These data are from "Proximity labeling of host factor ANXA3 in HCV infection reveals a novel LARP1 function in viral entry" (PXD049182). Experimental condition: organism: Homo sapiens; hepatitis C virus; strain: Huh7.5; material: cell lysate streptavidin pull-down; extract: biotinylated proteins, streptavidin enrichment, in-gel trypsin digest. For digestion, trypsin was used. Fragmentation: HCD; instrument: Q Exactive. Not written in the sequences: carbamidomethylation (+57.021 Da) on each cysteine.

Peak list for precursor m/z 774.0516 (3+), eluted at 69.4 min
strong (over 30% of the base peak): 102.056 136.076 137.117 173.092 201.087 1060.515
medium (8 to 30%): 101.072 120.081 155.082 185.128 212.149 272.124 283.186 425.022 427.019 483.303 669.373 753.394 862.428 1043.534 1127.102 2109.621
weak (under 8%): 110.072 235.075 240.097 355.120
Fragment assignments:
m/z 212.149: y2
m/z 283.186: y3
m/z 483.303: y5
m/z 201.087: b2
m/z 272.124: b3
m/z 137.117: y1-H2O
m/z 173.092: a2
m/z 185.128: int. LA
m/z 235.075: int. SM(ox)
m/z 101.072: immonium Q
m/z 102.056: immonium E
m/z 136.076: immonium Y
Possible peptides: {"AEAESM(ox)YQIK(+8)YEELQSLAGK(+8)": "90%"}
Modifications: oxidation on M6, a heavy SILAC label on K10 and a heavy SILAC label on K20
Error: +2.3 ppm
Share of listed intensity explained: 68%
Bonds covered: 5 of 19
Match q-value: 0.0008
Measured neutral mass: 2319.133 Da